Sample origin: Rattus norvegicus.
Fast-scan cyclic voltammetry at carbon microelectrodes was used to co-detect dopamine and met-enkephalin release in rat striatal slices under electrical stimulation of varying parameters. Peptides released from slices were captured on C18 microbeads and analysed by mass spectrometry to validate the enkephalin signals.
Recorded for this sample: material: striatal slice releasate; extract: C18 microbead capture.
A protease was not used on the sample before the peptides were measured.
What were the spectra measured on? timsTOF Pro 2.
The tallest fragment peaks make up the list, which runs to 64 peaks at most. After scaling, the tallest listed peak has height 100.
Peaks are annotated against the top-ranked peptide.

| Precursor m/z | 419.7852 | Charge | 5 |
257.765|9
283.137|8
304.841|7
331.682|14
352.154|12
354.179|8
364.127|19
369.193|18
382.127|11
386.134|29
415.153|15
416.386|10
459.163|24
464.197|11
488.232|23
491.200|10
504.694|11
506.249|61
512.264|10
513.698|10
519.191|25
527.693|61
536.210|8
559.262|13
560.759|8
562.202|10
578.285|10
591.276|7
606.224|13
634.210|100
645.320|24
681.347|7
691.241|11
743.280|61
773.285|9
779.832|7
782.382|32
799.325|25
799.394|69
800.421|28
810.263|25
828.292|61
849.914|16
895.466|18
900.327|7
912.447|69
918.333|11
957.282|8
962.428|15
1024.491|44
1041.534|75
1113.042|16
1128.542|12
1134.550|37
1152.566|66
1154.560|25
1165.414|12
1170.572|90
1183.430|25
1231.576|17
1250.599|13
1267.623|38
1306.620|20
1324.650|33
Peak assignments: 369.193 = y3 +HRG, 506.249 = y4 +H, 331.682 = y5(2+) +R, 799.394 = y6 +H, 304.841 = y7(3+) +L, 1041.534 = y8 +E, 1170.572 = y9 +E, 1267.623 = y10 +P, 1324.650 = y11 +G, 382.127 = b3 +HED, 519.191 = b4 +H, 634.210 = b5 +D, 386.134 = b6(2+) +H, 257.765 = b6(3+), 828.292 = b7 +G, 527.693 = b9(2+) +PE, 1183.430 = b10 +E, 645.320 = y5-NH3, 782.382 = y6-NH3, 895.466 = y7-NH3, 1024.491 = y8-NH3, 512.264 = y8-H2O(2+), 1152.566 = y9-H2O, 1250.599 = y10-NH3, 1306.620 = y11-H2O, 364.127 = b3-H2O, 810.263 = b7-H2O, 1165.414 = b10-H2O, 491.200 = a4, 606.224 = a5, 416.386 = parent-NH3(5+)
First choice: HEDHDHGPEELHRHHRG
Match probability: 0.99
Also possible: n/a
Mods: none
Chemical formula: C86H123N35O28
Precursor mass error: -18.1 ppm
Share of listed intensity explained: 65%
Cleavages seen: 12 of 16
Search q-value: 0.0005
Source protein: Solute carrier family 39 member 10 (Slc39a10, D4A517)
Protein positions: 36-52
Residues whose order the peaks leave open: H1-D3, H15-G17